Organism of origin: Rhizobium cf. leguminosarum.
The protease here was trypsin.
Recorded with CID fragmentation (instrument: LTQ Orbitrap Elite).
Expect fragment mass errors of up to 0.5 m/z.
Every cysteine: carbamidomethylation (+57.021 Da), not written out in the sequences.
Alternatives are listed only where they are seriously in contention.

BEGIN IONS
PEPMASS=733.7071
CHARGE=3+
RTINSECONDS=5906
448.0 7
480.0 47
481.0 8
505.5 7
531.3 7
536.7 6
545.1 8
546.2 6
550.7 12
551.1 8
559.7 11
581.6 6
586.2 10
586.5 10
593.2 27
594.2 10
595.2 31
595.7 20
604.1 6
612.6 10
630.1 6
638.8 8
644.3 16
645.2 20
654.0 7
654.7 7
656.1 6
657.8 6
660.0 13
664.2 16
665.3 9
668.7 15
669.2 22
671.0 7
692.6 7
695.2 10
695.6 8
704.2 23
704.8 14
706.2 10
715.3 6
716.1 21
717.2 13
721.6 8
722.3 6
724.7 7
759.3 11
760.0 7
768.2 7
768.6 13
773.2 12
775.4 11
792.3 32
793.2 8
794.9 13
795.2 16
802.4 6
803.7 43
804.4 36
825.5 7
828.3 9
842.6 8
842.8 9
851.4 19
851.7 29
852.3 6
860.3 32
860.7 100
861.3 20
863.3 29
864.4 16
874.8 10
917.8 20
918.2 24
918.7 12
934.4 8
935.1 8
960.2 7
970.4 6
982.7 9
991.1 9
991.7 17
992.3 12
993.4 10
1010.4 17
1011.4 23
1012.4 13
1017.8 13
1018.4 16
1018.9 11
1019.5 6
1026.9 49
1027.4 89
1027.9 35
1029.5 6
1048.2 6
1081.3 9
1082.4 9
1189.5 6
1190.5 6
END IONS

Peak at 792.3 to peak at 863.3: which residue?
Gap: 71.0 | Match: alanine (A) | Residue mass: 71.0

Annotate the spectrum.
480.0 y4
593.2 y5 +L
664.2 y6 +A
792.3 y7 +Q
863.3 y8 +A
1010.4 y9 +F
671.0 y13 2+
706.2 y14 2+ +A
559.7 b11 2+
1189.5 b12 +A
595.2 b12 2+
669.2 b13 2+ +F
704.2 b14 2+ +A
768.2 b15 2+ +Q
803.7 b16 2+ +A
860.7 b17 2+ +L
917.8 b18 2+ +D
991.7 b19 2+ +F
1027.4 b20 2+ +A
794.9 b16-H2O 2+
645.2 a6
481.0 y4 iso1
594.2 y5 iso1
665.3 y6 iso1
793.2 y7 iso1
864.4 y8 iso1

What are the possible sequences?
KGLTICDATSAAFAQALDFAK
Assignment confidence: 0.99